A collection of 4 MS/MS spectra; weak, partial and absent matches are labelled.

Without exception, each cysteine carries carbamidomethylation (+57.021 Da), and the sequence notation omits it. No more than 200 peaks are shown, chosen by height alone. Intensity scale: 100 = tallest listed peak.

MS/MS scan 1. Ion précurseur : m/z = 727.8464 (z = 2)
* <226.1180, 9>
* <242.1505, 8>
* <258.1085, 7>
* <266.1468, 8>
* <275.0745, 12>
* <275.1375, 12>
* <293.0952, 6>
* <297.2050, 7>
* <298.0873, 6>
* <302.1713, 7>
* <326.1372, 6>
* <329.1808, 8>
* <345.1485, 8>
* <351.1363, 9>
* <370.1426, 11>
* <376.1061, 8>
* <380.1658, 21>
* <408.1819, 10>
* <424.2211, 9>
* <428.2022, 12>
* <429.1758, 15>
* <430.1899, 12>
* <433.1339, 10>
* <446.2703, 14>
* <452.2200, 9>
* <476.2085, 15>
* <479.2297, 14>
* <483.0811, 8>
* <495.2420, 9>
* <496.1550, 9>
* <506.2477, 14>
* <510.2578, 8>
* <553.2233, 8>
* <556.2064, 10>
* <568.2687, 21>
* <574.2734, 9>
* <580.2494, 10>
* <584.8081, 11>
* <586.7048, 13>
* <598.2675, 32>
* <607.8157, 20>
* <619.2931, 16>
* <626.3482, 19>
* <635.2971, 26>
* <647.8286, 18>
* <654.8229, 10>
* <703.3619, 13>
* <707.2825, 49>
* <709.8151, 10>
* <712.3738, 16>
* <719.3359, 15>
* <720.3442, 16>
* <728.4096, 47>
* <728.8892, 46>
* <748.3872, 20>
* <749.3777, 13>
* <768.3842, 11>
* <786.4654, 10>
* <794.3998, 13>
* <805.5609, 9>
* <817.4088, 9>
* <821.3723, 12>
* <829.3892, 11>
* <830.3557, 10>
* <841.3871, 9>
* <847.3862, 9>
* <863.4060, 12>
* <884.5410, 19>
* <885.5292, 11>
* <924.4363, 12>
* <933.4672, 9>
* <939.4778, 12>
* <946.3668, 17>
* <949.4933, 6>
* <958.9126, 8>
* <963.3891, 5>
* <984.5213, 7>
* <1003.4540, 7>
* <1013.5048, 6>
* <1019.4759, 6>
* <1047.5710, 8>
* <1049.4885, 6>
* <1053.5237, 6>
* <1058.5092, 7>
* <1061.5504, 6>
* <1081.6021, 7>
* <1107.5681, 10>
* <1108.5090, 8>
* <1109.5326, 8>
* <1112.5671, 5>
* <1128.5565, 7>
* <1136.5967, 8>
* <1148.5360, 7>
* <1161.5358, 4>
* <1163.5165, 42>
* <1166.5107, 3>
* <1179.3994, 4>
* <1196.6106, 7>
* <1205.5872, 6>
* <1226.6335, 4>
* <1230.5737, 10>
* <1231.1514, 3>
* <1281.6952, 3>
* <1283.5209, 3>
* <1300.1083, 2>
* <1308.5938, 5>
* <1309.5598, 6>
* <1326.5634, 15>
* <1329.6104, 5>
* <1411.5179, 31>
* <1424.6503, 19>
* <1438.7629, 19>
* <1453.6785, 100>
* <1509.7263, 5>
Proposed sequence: KYDDLLDNMAEK
Estimated probability: 90%
Identified fragments: 933.4672 y8, 1163.5165 y10, 1326.5634 y11, 635.2971 b5, 748.3872 b6, 863.4060 b7, 1108.5090 b9, 1308.5938 b11, 329.1808 y3-H2O, 574.2734 y5-H2O, 345.1485 y6-H2O²⁺, 1309.5598 y11-NH3, 275.1375 b2-NH3, 1161.5358 b10-H2O, 719.3359 prec-NH3²⁺

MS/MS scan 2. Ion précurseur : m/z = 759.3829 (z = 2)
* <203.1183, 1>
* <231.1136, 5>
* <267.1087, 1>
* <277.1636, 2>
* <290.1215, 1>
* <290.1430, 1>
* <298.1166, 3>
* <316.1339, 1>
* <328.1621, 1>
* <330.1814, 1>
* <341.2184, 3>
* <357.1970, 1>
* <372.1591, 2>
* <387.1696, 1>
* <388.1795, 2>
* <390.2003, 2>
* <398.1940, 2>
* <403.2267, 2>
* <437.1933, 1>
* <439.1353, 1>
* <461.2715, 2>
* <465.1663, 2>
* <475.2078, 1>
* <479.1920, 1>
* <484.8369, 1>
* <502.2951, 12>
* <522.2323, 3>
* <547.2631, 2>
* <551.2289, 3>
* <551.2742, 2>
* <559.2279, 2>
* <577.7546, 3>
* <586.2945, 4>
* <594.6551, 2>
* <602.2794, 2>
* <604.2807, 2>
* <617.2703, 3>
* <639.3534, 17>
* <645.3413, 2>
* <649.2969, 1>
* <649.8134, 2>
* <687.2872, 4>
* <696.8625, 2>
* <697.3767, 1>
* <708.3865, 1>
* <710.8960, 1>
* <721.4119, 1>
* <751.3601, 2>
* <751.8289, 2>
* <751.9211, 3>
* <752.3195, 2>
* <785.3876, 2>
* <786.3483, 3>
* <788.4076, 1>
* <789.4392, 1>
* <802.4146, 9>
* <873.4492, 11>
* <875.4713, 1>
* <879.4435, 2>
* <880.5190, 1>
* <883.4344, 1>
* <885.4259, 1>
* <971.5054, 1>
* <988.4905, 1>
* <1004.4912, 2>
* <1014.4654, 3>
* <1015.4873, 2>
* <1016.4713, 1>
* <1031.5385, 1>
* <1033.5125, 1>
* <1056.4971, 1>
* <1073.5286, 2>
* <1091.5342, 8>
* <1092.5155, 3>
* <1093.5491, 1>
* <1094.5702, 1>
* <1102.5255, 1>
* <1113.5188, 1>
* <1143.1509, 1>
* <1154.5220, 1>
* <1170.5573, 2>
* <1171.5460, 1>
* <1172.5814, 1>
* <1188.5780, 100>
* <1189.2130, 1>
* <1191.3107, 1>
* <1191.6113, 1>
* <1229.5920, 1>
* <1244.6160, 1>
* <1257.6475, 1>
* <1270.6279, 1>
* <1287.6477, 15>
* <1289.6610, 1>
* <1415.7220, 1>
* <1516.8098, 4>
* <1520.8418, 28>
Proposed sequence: MVVPSMAYHVIDR
Estimated probability: 99%
Identified fragments: 290.1430 y2, 403.2267 y3, 502.2951 y4, 639.3534 y5, 802.4146 y6, 873.4492 y7, 1004.4912 y8, 1091.5342 y9, 1188.5780 y10, 1287.6477 y11, 231.1136 b2, 330.1814 b3, 1016.4713 b9, 785.3876 y6-NH3, 1073.5286 y9-H2O, 1170.5573 y10-H2O, 1171.5460 y10-NH3, 1270.6279 y11-NH3, 203.1183 a2, 387.1696 int. PSMA, 687.2872 int. PSMAYH

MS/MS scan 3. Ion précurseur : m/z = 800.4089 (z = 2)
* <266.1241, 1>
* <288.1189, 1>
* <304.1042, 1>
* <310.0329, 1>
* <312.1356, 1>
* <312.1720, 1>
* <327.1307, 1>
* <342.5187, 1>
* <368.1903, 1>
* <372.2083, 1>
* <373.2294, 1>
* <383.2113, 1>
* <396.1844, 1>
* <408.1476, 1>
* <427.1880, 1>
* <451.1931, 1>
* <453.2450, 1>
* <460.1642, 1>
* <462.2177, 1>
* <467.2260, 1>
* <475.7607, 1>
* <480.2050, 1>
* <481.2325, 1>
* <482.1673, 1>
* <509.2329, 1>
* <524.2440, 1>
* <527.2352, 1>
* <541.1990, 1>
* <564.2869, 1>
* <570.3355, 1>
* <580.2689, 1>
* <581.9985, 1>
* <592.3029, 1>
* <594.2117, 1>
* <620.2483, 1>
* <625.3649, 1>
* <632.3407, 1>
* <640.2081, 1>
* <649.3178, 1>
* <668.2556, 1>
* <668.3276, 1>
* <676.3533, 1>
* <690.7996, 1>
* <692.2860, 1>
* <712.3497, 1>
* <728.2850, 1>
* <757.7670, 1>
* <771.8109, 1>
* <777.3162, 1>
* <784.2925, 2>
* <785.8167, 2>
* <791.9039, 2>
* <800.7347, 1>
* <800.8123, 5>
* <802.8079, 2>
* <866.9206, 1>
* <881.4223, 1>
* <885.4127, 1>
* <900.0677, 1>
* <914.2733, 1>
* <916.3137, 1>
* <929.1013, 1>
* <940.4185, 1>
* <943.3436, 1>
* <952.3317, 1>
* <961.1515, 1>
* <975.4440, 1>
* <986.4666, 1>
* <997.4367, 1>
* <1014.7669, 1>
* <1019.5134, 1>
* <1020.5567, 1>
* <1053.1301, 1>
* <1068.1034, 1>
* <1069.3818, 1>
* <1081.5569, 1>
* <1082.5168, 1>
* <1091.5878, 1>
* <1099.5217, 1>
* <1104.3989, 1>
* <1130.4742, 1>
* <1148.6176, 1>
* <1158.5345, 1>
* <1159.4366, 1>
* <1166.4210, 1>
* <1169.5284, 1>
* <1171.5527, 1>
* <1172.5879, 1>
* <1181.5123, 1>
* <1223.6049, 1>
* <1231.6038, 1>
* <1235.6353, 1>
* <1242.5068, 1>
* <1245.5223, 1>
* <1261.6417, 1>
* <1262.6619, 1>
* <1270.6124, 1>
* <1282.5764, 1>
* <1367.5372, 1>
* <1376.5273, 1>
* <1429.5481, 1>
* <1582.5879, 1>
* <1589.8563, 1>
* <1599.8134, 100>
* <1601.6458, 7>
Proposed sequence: QPGPEAAEQLQIYR
Estimated probability: 60%
Identified fragments: 1020.5567 y8, 1091.5878 y9, 509.2329 b5, 580.2689 b6, 1262.6619 b12, 791.9039 prec-NH3²⁺, 1599.8134 prec

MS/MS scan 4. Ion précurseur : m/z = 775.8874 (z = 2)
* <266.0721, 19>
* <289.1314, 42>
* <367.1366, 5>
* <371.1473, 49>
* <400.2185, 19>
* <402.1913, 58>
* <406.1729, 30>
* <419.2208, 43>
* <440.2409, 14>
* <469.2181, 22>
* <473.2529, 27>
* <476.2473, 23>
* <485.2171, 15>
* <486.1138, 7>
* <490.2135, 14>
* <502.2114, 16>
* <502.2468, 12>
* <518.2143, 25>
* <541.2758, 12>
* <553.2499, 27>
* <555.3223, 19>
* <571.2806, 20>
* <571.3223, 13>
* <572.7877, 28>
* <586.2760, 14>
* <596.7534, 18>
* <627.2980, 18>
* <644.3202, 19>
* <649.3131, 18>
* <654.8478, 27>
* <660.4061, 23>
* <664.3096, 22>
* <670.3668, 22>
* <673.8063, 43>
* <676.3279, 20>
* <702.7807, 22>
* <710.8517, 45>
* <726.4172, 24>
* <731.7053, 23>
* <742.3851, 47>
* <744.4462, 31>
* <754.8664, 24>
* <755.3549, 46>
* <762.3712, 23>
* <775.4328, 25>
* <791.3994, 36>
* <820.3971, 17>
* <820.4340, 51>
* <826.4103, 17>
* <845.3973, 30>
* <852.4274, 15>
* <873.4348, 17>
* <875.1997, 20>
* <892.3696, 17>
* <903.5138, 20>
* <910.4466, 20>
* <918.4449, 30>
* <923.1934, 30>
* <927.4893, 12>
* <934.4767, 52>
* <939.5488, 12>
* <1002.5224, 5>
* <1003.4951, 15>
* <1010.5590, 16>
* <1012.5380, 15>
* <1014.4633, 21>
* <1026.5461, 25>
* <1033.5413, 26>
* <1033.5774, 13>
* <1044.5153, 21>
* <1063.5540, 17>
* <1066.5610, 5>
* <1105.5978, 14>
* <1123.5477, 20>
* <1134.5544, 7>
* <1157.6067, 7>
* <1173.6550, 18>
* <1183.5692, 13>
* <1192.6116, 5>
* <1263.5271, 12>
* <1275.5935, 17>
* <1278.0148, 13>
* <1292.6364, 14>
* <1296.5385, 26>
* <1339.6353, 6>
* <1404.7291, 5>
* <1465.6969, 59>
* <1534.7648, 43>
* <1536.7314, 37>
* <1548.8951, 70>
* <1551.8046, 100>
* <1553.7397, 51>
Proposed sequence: [+42.0106]-AQEFVNCKIQSGK
Estimated probability: 90%
Identified fragments: 419.2208 y4, 660.4061 y6, 820.4340 y7, 934.4767 y8, 1033.5413 y9, 518.2143 b4, 402.1913 y4-NH3, 1292.6364 y11-NH3, 710.8517 y12-NH3²⁺

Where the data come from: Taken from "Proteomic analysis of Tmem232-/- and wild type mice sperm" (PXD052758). Sample: Mus musculus. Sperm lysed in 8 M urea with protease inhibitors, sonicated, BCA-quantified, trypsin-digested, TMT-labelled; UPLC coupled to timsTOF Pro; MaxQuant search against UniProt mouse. The proteins were cleaved with trypsin. Analysis was carried out on timsTOF Pro. Note that fragments of known charge are reported as if singly charged.